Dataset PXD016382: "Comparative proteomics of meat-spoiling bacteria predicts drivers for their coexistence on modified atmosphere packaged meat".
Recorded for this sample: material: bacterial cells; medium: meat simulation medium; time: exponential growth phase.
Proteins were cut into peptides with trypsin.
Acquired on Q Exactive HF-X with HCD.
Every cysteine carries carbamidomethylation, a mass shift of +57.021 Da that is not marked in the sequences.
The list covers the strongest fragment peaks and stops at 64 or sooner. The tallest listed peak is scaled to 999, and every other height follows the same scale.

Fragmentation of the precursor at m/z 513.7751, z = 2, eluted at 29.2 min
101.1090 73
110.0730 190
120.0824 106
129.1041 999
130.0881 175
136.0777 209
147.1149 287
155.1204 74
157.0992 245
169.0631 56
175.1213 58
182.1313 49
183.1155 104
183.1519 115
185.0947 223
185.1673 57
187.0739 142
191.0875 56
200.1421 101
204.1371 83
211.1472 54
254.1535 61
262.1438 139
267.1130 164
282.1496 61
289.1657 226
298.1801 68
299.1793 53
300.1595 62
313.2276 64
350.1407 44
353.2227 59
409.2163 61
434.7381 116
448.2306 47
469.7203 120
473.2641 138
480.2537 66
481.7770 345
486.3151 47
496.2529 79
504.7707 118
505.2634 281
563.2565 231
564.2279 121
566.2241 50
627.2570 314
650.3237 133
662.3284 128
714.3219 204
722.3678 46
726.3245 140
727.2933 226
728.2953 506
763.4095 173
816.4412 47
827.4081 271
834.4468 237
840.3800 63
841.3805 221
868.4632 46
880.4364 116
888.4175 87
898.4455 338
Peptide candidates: {"KAISM(+15.99)AFDK": "uncertain", "KALSM(+15.99)AFDK": "uncertain"}
Measured neutral mass: 1025.536 Da
Explained peaks for the first candidate: 147.1149 = y1, 262.1438 = y2, 409.2163 = y3, 480.2537 = y4, 714.3219 = y6, 827.4081 = y7, 898.4455 = y8, 200.1421 = b2, 313.2276 = b3, 880.4364 = b8, 129.1041 = y1-H2O, 130.0881 = y1-NH3, 650.3237 = y6-CH4SO, 763.4095 = y7-CH4SO, 834.4468 = y8-CH4SO, 182.1313 = b2-H2O, 183.1155 = b2-NH3, 816.4412 = b8-CH4SO, 101.1090 = a1, 481.7770 = precursor-CH4SO++, 504.7707 = precursor-H2O++, 505.2634 = precursor-NH3++, 120.0824 = Imm-F
Apparently also in the isolation window: SPIYCDNR/2 at m/z 512.74, with 175.1213 = y1, 185.0947 = b2, 289.1657 = y2, 298.1801 = b3, 564.2279 = y4, 727.2933 = y5, 840.3800 = y6